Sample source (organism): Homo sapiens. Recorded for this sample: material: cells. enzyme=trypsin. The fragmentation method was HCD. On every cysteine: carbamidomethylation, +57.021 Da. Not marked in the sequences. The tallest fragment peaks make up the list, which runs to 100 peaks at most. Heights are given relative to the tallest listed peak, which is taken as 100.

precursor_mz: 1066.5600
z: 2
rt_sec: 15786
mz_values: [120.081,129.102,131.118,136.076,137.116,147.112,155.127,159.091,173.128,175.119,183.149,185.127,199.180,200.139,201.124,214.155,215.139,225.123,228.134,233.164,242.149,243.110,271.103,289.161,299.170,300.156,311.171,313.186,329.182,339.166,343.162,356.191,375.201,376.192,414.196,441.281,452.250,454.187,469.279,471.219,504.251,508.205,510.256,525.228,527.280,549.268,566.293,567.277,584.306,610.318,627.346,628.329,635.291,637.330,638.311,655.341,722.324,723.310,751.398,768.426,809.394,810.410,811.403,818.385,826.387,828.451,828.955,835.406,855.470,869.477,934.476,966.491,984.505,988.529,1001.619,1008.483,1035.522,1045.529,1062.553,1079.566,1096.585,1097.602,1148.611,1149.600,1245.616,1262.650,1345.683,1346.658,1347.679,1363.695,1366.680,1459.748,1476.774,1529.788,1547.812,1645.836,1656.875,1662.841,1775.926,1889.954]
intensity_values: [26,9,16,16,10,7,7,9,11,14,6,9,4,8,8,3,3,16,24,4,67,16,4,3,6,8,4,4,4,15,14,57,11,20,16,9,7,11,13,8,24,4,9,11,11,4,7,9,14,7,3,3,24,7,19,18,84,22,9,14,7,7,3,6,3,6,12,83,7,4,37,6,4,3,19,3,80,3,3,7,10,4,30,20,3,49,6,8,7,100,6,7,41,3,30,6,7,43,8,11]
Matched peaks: [(175.12, "y1 +R"), (289.16, "y2 +N"), (376.19, "y3 +S"), (504.25, "y4 +Q"), (635.29, "y5 +M"), (722.32, "y6 +S"), (835.41, "y7 +L"), (934.48, "y8 +V"), (1035.52, "y9 +T"), (1148.61, "y10 +L"), (1262.65, "y11 +N"), (1363.70, "y12 +T"), (1476.77, "y13 +L"), (1547.81, "y14 +A"), (1662.84, "y15 +D"), (1775.93, "y16 +L"), (1889.95, "y17 +N"), (242.15, "b2 +LQ"), (356.19, "b3 +N"), (469.28, "b4 +L"), (584.31, "b5 +D"), (655.34, "b6 +A"), (768.43, "b7 +L"), (869.48, "b8 +T"), (818.39, "y7-NH3"), (1245.62, "y11-NH3"), (1345.68, "y12-H2O"), (1346.66, "y12-NH3"), (1459.75, "y13-NH3"), (225.12, "b2-NH3"), (339.17, "b3-NH3"), (452.25, "b4-NH3"), (566.29, "b5-H2O"), (567.28, "b5-NH3"), (637.33, "b6-H2O"), (638.31, "b6-NH3"), (751.40, "b7-NH3"), (966.49, "b9-NH3"), (1079.57, "b10-NH3"), (214.16, "a2"), (441.28, "a4"), (627.35, "a6"), (173.13, "internal-TV-CO"), (185.13, "internal-AL"), (200.14, "internal-NL-CO"), (201.12, "internal-TV"), (215.14, "internal-LT"), (228.13, "internal-NL"), (243.11, "internal-QN"), (300.16, "internal-LDA"), (311.17, "internal-LTN-H2O"), (329.18, "internal-LTN"), (343.16, "internal-NLD"), (414.20, "internal-NLDA"), (471.22, "internal-QNLD")]
First choice: LQNLDALTNLTVLSMQSNR picked at isotope +1 - strong, 90%
PTMs: none; Elemental formula: C89H155N27O31S; Matched intensity: 76%; Bonds covered: 17 of 18